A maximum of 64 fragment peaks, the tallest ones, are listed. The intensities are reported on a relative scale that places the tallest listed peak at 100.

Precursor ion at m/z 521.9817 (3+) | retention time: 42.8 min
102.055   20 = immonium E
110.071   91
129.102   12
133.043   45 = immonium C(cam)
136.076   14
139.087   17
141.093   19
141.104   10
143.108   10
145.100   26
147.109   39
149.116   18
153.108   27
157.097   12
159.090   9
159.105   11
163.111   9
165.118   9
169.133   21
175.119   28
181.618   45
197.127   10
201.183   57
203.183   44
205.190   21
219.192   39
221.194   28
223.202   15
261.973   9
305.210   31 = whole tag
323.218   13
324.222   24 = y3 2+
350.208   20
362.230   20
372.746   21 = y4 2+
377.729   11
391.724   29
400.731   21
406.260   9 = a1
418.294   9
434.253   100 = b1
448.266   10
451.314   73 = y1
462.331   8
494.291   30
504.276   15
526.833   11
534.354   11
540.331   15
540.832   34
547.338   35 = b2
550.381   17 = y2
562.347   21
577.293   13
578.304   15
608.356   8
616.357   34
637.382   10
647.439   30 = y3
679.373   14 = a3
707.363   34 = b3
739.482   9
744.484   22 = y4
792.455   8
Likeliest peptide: (itraq8)-ELC(cam)LPPVK(itraq8) (confident)
Molecular formula: C57[13C]14H122N16[15N]2O18S; Theoretical neutral mass: 1562.9316 Da; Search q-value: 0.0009

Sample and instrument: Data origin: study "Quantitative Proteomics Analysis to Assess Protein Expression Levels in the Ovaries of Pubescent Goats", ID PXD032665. Sampled organism(s): Capra hircus. Experimental condition: strain: Anhui white goat; material: ovary; itraq mix: prepubertal and pubertal ovaries. The digestion used trypsin. Instrument for these spectra: Q Exactive HF.